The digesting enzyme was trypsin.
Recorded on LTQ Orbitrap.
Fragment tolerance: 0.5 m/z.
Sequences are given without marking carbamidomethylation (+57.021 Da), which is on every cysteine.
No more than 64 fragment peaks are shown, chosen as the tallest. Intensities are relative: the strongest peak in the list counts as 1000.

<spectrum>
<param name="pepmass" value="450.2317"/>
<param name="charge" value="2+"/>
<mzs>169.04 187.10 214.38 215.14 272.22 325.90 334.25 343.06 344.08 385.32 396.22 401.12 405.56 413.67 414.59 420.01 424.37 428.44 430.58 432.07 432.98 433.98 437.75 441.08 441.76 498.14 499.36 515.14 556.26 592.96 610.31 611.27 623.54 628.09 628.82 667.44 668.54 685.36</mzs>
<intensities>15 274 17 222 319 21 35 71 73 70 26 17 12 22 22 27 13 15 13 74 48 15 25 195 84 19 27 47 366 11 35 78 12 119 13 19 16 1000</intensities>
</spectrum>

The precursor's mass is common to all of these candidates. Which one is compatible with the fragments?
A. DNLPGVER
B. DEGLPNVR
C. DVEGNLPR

C fits best. Matched b and y ion counts: 1 for A, 0 for B and 11 for C.

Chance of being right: 99%
Fragment ions: 685.36 is y6; 556.26 is y5; 272.22 is y2; 187.10 is a2; 215.14 is b2; 441.08 is p-18(2+); 628.09 is b6; 611.27 is b6-17; 344.08 is b3; 385.32 is y3; 515.14 is b5; 610.31 is b6-18; 499.36 is y4